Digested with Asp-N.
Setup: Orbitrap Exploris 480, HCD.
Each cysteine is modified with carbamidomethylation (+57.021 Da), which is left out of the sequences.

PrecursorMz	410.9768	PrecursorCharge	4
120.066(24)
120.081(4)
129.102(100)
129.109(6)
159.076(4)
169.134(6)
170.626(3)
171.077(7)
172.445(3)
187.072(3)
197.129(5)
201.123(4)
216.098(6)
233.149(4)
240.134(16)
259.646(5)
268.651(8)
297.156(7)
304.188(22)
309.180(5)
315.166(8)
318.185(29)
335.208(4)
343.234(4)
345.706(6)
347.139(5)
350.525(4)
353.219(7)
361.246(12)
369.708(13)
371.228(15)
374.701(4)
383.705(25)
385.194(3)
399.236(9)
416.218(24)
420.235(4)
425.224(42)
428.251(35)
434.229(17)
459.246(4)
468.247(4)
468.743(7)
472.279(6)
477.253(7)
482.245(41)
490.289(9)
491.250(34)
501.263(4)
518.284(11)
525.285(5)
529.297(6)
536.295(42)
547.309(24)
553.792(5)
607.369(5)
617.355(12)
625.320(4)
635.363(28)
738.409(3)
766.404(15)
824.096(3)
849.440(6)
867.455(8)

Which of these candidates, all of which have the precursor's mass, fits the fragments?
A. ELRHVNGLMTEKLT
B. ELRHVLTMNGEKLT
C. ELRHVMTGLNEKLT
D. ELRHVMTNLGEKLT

It's D: ELRHVMTNLGEKLT. Matched b and y ions: 9 for A, 10 for B, 13 for C and 15 for D.

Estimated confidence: almost certain, 99%
Annotated peaks: [(120.07, "y1"), (159.08, "internal GE-CO"), (187.07, "internal GE"), (216.10, "internal TN"), (233.15, "y2"), (259.65, "b4-H2O 2+"), (268.65, "b4 2+"), (297.16, "internal GEK-H2O"), (309.18, "b5-H2O 2+"), (315.17, "internal GEK"), (318.19, "b5 2+"), (343.23, "y3-H2O"), (347.14, "internal MTN"), (353.22, "internal EKL-H2O"), (361.25, "y3"), (371.23, "internal EKL"), (374.70, "b6-H2O 2+"), (383.71, "b6 2+"), (399.24, "b3"), (425.22, "b7-H2O 2+"), (428.25, "internal LGEK"), (434.23, "b7 2+"), (472.28, "y4-H2O"), (482.25, "b8-H2O 2+"), (490.29, "y4"), (491.25, "b8 2+"), (518.28, "b4-H2O"), (529.30, "y5-H2O"), (536.30, "b4"), (547.31, "y5"), (607.37, "a5"), (617.36, "b5-H2O"), (635.36, "b5"), (738.41, "a6"), (766.40, "b6"), (849.44, "b7-H2O"), (867.46, "b7")]